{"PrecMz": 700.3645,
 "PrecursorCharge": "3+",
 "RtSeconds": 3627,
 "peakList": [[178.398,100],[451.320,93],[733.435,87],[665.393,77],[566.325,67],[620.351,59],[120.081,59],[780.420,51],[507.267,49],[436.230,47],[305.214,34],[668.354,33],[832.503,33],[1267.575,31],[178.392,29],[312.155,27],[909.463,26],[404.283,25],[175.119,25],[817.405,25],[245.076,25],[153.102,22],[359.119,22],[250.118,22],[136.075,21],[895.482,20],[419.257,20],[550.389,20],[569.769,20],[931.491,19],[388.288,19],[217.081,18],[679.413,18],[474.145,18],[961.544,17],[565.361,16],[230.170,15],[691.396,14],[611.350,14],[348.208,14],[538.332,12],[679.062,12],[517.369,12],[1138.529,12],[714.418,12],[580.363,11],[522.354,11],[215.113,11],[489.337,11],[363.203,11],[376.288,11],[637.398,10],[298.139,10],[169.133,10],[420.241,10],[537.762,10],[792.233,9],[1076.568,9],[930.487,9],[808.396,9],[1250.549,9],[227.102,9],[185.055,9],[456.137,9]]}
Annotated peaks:
- 175.119: y1 +R
- 436.230: y4 +GFG
- 507.267: y5 +A
- 620.351: y6 +L
- 733.435: y7 +L
- 832.503: y8 +V
- 961.544: y9 +E
- 1076.568: y10 +D
- 419.257: b1 +[+304.2071]-N
- 566.325: b2 +F
- 665.393: b3 +V
- 780.420: b4 +D
- 909.463: b5 +E
- 1138.529: b7 +ND
- 1267.575: b8 +E
- 215.113: y2-NH3
- 1250.549: b8-NH3
- 538.332: a2
- 637.398: a3
- 217.081: int(DE-CO)
- 245.076: int(DE)
- 359.119: int(DEN)
- 474.145: int(DEND)
- 120.081: immonium F
- 305.214: intact tag
Candidates, best first:
#1 [+304.2071]-NFVDENDEVLLAGFGR | 0.99
Modifications: a TMTpro tag on the N-terminus
Mass error: +2.9 ppm
Share of listed intensity explained: 52%
Protein: Small ribosomal subunit protein uS12A (RPS23A, P0CX29)
Termini: one end was not made by the enzyme
Order taken from the database: G13-G15

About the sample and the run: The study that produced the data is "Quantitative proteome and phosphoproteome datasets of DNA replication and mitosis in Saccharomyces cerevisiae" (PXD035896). The biological material was derived from Saccharomyces cerevisiae. Sample conditions: strain: W303; material: cells; genotype: wild type; medium: YEPD (yeast extract, peptone, glucose); method: TMT isobaric labelling. enzyme=trypsin. Fragmented using HCD.